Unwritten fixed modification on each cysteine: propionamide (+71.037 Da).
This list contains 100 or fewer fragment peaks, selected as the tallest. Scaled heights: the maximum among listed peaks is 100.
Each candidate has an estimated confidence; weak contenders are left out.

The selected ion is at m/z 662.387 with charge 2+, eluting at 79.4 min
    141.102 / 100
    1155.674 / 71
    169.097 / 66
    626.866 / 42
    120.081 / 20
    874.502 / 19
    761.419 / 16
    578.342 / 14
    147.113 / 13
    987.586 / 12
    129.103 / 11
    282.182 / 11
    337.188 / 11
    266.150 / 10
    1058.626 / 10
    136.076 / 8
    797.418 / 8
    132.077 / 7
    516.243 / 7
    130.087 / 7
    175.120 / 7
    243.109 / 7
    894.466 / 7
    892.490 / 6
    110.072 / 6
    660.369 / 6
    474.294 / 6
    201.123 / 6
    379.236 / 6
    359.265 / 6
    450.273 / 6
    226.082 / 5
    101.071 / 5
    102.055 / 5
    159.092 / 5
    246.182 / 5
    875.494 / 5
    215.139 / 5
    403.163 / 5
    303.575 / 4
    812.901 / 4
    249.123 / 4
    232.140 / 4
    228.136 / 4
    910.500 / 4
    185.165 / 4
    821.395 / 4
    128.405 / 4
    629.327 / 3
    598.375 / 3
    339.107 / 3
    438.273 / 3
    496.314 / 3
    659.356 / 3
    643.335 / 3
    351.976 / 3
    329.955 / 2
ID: APPALLTWDIVK 99%
PTMs: none
Chemical formula: C64H102N14O16
Calculated monoisotopic mass: 1322.7598 Da
Cleavages seen: 11 of 11
Protein: Solute carrier family 13 member 2 (SLC13A2, A0AAA9TIC9)
Position in protein: 403-414
Organism: Bos taurus
Measured neutral mass: 1322.759 Da
Order not shown by the fragments: none
Assigned peaks: {"y1-H2O": 129.103, "y1-NH3": 130.087, "a2": 141.102, "y1": 147.113, "imm W": 159.092, "b2": 169.097, "int. LT": 215.139, "y2": 246.182, "b3": 266.150, "int. PAL": 282.182, "b4": 337.188, "y3": 359.265, "int. PPAL": 379.236, "int. TWD": 403.163, "b5": 450.273, "y4": 474.294, "int. PALLT": 496.314, "int. LTWD": 516.243, "y10++": 578.342, "y11++": 626.866, "y5": 660.369, "y6": 761.419, "y7": 874.502, "y8": 987.586, "y9": 1058.626, "y10": 1155.674}

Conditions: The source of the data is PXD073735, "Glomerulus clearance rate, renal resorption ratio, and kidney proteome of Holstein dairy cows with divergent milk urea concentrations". Material from Bos taurus was analysed. The sample: strain: German Holstein; material: kidney cortex and medulla; medium: total mixed ration, 15% crude protein. Digest: trypsin. Spectra were acquired on Q Exactive HF.